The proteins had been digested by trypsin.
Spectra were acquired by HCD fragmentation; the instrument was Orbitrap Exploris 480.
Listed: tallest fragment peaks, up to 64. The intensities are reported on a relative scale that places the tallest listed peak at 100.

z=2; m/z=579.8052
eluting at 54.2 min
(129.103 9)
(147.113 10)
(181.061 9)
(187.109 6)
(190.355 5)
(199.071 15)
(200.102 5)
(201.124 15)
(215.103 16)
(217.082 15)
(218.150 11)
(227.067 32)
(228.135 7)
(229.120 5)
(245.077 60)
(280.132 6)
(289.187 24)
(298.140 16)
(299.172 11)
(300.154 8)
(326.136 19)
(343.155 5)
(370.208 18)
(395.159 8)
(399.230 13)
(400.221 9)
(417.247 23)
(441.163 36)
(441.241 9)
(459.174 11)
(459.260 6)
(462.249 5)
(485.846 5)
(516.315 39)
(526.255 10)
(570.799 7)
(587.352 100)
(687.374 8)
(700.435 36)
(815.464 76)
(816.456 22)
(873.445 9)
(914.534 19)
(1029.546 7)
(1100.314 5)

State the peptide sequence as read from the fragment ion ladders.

Precursor m/z = 579.8052, charge = 2+, neutral mass = 1157.596 Da.

y ions: C-terminus first, starting mass water plus a proton (19.018):
y1 147.113: +128.095 = K
y2 218.150: +71.037 = A
y3 289.187: +71.037 = A
y4 417.247: +128.060 = Q
y5 516.315: +99.068 = V
y6 587.352: +71.037 = A
y7 700.435: +113.083 = L/I
y8 815.464: +115.029 = D
y9 914.534: +99.070 = V
From the last y ion up to MH+: 244.07 = a gap that may be D + E, or M(+15.99) + P (this step gives no order)

Reading the b ions from the N-terminus, with a proton (1.007) as the start:
b2 245.077: +244.070 = a gap that may be D + E, or M(+15.99) + P (this step gives no order)
b4 459.174: +214.097 = a gap that may be D + V (this step gives no order)

From these steps alone: <244.070>VDLAVQAAK. Mass does not tell L from I, so L stands for either.

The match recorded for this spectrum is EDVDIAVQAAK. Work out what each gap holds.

The gap of 244.070 is ED, calculated 244.070.
Its calculated mass is 1157.593 Da, and the precursor gives 1157.596.

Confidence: confident
Assignments:
129.103  y1-H2O+
147.113  y1+
187.109  int(DV-CO)
200.102  int(QA)
201.124  y2-NH3+
215.103  int(DV)
217.082  a2+
218.150  y2+
227.067  b2-H2O+
228.135  int(VQ)
229.120  int(DI)
245.077  b2+
289.187  y3+
299.172  int(AVQ)
300.154  int(DIA)
326.136  b3-H2O+
370.208  int(AVQA)
399.230  y8-H2O++
400.221  y4-NH3+
417.247  y4+
441.163  b4-H2O+
459.174  b4+
516.315  y5+
570.799  precursor-H2O++
587.352  y6+
700.435  y7+
815.464  y8+
914.534  y9+